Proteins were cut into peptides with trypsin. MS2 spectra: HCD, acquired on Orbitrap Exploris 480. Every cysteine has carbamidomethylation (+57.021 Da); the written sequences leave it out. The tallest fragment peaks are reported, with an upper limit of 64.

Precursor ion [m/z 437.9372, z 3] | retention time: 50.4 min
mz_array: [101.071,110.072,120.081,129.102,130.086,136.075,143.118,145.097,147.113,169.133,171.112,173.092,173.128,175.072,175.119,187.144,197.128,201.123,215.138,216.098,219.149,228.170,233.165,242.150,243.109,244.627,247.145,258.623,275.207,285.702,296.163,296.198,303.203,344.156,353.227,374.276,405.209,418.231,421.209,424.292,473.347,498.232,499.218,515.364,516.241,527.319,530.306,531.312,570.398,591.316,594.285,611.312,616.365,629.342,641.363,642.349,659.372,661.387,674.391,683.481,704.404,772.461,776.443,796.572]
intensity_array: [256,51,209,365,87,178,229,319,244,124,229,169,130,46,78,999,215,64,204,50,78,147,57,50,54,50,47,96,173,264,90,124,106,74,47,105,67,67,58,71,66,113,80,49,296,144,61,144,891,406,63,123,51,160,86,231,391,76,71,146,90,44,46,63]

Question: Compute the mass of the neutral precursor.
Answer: In daltons, 1310.790, from (m/z − 1.00728) × 3.

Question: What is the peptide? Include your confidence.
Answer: TATNQLLPVVKK (99%)

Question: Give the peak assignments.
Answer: 570.398 is y5, 129.102 is y1-H2O, 145.097 is a2, 516.241 is b5, 285.702 is y5^2+, 101.071 is imm. Q, 147.113 is y1, 275.207 is y2, 173.092 is b2, 683.481 is y6, 296.198 is internal PVV, 611.312 is b6-H2O, 498.232 is b5-H2O, 374.276 is y3, 130.086 is y1-NH3, 499.218 is b5-NH3, 344.156 is internal TNQ, 424.292 is internal PVVK, 473.347 is y4, 796.572 is y7

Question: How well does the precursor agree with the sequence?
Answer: The m/z calculates to 437.9380, so the error is -1.8 ppm.

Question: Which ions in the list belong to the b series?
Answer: b2 and b5.